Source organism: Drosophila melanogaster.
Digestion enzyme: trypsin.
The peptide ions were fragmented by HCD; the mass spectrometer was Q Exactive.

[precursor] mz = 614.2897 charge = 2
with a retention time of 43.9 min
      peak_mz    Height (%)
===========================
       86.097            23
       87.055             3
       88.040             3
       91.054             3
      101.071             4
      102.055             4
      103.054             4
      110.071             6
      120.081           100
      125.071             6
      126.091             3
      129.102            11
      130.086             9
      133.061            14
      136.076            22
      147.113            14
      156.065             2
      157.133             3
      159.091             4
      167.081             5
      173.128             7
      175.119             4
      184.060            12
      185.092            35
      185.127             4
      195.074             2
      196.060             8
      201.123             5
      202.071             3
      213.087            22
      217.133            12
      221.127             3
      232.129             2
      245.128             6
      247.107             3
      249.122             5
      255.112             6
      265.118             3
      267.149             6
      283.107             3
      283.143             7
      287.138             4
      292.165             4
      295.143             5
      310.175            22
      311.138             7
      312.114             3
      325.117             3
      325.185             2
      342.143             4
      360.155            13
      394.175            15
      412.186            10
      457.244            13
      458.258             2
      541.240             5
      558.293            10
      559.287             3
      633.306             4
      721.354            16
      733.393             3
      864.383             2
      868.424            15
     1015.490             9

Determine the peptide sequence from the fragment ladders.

In neutral form, the 2+ precursor at m/z 614.2897 has a mass of 1226.565 Da.

y ions: C-terminus first, starting mass water plus a proton (19.018):
y1 147.113: +128.095 = K
y2 310.175: +163.062 = Y
y3 457.244: +147.069 = F
y4 558.293: +101.049 = T
y5 721.354: +163.061 = Y
y6 868.424: +147.070 = F
y7 1015.490: +147.066 = F
What remains between the final y ion and the whole peptide (MH+)? 212.08 = a gap, perhaps D + P

Series: b; read from: N-terminus; start: a proton (1.007):
b2 213.087: +212.080 = a gap, perhaps D + P
b3 360.155: +147.068 = F

Together the steps give [gap 212.080]FFYTFYK, with each open stretch written as its mass.

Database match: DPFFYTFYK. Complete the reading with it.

DP weighs 212.080, for the gap of 212.080.
Total: 1226.565 Da calculated, 1226.565 Da from the precursor.

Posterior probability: 99%
Marked peaks: y1 at 147.113; y2 at 310.175; y3 at 457.244; y4 at 558.293; y5 at 721.354; y6 at 868.424; y7 at 1015.490; b2 at 213.087; b3 at 360.155; y1-H2O at 129.102; y1-NH3 at 130.086; y2-H2O at 292.165; b2-H2O at 195.074; b3-H2O at 342.143; a1 at 88.040; a2 at 185.092; internal PF-CO at 217.133; internal TF-CO at 221.127; internal PF at 245.128; internal YT-H2O at 247.107; internal TF at 249.122; internal YT at 265.118; internal FF-CO at 267.149; internal FY-CO at 283.143; internal FF at 295.143; internal FY at 311.138; internal FYT-H2O at 394.175; internal FYT at 412.186; F immonium at 120.081; Y immonium at 136.076